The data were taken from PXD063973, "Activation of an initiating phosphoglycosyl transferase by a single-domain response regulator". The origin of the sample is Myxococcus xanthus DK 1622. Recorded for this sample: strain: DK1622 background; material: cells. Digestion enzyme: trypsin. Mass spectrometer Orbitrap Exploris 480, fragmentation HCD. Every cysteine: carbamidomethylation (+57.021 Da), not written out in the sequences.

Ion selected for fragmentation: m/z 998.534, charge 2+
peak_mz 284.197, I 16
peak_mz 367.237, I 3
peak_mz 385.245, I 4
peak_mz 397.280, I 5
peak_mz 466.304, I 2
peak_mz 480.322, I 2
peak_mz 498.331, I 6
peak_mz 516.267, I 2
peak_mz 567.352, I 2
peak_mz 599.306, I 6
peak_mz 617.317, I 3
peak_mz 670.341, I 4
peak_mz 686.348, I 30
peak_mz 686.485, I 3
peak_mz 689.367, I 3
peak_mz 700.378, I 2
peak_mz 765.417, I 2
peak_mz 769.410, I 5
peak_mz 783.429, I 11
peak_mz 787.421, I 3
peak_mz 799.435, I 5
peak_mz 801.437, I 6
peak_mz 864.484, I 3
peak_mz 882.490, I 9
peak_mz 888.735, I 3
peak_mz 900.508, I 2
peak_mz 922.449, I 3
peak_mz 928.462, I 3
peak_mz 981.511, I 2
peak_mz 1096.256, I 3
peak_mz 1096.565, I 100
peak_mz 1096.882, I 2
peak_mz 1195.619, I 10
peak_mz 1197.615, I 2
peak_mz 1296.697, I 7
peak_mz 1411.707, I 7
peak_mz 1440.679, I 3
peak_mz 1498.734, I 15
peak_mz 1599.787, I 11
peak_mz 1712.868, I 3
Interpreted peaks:
284.197,b3
397.280,b4
480.322,b5-H2O
498.331,b5
567.352,b6-H2O
686.348,y6
700.378,b7
783.429,b8-H2O
799.435,y7
801.437,b8
882.490,b9-H2O
900.508,b9
928.462,y8
981.511,y9-H2O
1096.565,y10
1195.619,y11
1197.615,b12
1296.697,y12
1411.707,y13
1498.734,y14
1599.787,y15
1712.868,y16
Putative peptide: AIVLTSDTVPAEIPGLEDR (0.99)
Modifications: none
Calculated monoisotopic mass: 1995.0524 Da
Explained intensity: 82%
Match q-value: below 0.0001
Protein: Chromosomal replication initiator protein DnaA (dnaA, Q1DGD6)
Protein positions: 247-265
Observed mass: 1995.053 Da
Residues the ladder does not order: A1-V3, P10-A11, P14-R19